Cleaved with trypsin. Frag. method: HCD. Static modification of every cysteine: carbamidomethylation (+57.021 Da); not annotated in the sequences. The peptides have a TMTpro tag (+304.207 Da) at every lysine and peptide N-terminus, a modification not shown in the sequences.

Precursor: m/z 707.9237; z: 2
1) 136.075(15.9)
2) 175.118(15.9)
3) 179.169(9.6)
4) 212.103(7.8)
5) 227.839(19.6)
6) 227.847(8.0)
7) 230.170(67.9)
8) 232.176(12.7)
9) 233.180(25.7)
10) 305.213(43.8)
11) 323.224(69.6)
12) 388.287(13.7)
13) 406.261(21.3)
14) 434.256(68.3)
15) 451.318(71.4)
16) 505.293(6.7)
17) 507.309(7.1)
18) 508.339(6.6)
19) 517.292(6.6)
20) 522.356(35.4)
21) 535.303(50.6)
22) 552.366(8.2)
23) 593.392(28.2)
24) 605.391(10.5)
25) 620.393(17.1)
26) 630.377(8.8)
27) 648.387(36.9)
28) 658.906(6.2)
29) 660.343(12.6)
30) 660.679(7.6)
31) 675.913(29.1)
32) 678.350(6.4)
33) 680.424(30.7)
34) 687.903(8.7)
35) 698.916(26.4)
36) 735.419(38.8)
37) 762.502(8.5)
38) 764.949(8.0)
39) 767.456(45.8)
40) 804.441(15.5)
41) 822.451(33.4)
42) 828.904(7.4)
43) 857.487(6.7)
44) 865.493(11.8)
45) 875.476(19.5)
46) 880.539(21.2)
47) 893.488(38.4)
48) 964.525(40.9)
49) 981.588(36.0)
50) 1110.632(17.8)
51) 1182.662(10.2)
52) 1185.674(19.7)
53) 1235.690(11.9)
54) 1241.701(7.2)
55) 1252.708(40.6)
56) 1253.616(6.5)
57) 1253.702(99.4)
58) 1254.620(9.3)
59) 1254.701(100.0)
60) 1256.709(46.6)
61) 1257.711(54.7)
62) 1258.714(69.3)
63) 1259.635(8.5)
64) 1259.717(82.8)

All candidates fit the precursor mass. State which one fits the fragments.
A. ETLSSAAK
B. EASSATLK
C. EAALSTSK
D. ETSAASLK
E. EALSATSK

Answer: A, ETLSSAAK. How many b and y ions match? 14 for A, 5 for B, 5 for C, 6 for D and 5 for E.

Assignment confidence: secure, 99%
Marked peaks:
451.32 → y1
434.26 → b1
535.30 → b2
767.46 → y5
305.21 → intact tag
964.53 → b7
735.42 → b4
893.49 → b6
648.39 → b3
981.59 → y7
522.36 → y2
822.45 → b5
680.42 → y4
593.39 → y3
698.92 → prec-H2O^2
406.26 → a1
880.54 → y6
875.48 → b6-H2O
620.39 → a3
804.44 → b5-H2O
865.49 → a6
630.38 → b3-H2O
507.31 → a2
517.29 → b2-H2O